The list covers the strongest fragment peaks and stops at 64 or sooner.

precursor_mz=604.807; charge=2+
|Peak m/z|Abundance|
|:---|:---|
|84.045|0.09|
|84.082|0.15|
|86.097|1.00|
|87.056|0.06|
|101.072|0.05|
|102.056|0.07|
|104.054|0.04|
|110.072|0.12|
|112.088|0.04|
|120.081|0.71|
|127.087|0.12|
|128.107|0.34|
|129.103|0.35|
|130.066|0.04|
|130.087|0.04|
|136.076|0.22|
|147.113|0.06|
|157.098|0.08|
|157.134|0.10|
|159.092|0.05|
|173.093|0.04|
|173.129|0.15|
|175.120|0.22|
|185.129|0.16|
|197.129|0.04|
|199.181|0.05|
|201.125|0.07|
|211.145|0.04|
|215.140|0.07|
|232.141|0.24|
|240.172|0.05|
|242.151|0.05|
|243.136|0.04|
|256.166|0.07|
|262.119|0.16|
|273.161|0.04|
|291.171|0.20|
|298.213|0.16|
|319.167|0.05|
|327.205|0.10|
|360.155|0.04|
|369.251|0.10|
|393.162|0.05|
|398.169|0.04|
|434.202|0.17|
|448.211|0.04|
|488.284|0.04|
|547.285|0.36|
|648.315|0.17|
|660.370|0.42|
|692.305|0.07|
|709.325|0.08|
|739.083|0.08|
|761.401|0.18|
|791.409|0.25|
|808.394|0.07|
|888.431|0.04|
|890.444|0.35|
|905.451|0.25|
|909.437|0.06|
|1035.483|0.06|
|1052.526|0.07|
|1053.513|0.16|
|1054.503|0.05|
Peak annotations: y1+ +R (175.120); y2+ +G (232.141); y4+ +SD (434.202); y5+ +L (547.285); y6+ +L (660.370); y7+ +M (791.409); y8+ +N (905.451); y9+ +F (1052.526); b2+ +GV (157.098); y8-NH3+ (888.431); a2+ (129.103); internal LS-CO (173.129); internal LS (201.125); internal FN (262.119); internal FNM (393.162); Imm-L/I (86.097); Imm-N (87.056); Imm-M (104.054); Imm-R-NH3 (112.088); Imm-F (120.081)
Suggested sequence: GVFNMLLSDGR, probability 0.99
Modified residues: none
Elemental formula: C52H85N15O16S
Explained intensity: 53%
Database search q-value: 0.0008
Measured neutral mass: 1207.599 Da
Stretches of unproven order: G1-V2, S8-D9

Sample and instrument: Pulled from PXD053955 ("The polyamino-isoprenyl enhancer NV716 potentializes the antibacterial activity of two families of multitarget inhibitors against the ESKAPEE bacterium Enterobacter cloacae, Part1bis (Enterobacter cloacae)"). Origin (species): Enterobacter cloacae. Conditions of this sample: strain: ATCC 23355; material: cell lysate; extract: streptavidin enrichment of click-labelled proteins. The protease used was trypsin. Measurements were performed with Q Exactive Plus as the instrument. Fragments with a clear isotope pattern were recalculated as singly charged ions.